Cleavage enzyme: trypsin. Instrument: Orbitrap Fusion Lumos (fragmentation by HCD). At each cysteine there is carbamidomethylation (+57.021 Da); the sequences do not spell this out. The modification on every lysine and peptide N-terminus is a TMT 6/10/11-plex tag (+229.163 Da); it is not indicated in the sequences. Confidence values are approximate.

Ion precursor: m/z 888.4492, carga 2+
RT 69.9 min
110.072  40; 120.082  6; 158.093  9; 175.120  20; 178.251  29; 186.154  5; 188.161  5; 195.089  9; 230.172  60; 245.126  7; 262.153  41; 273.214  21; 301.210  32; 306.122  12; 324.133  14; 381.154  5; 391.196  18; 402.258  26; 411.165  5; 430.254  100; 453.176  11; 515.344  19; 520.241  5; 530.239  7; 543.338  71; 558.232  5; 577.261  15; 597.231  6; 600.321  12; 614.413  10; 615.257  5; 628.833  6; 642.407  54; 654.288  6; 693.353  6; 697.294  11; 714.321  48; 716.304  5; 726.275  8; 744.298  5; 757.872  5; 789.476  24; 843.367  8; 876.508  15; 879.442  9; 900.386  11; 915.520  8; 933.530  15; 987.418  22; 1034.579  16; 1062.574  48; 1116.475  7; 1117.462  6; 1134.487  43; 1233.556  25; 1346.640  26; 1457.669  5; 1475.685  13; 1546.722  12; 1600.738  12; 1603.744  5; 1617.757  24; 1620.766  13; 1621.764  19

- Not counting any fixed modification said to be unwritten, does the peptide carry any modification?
  No.

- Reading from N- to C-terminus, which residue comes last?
  That is arginine (R).

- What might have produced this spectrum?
  AELVFSGEHGEESR 99%

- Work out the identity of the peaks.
  175.120 y1, 262.153 y2, 391.196 y3, 520.241 y4, 577.261 y5, 714.321 y6, 843.367 y7, 900.386 y8, 987.418 y9, 1134.487 y10, 1233.556 y11, 1346.640 y12, 1475.685 y13, 301.210 b1, 430.254 b2, 543.338 b3, 642.407 b4, 789.476 b5, 876.508 b6, 933.530 b7, 1062.574 b8, 600.321 b9++, 628.833 b10++, 693.353 b11++, 757.872 b12++, 158.093 y1-NH3, 245.126 y2-NH3, 697.294 y6-NH3, 1116.475 y10-H2O, 1117.462 y10-NH3, 1457.669 y13-H2O, 915.520 b7-H2O, 273.214 a1, 402.258 a2, 515.344 a3, 614.413 a4, 1034.579 a8, 879.442 parent-H2O++, 195.089 internal HG, 306.122 internal GEH-H2O, 324.133 internal GEH, 381.154 internal GEHG, 411.165 internal SGEH, 453.176 internal EHGE, 110.072 Imm-H, 120.082 Imm-F, 230.172 cleaved tag

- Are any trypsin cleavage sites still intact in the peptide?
  None.

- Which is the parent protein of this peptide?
  Isocitrate dehydrogenase [NADP] (Dhaf_1523, B8FP50), residues 152 to 165.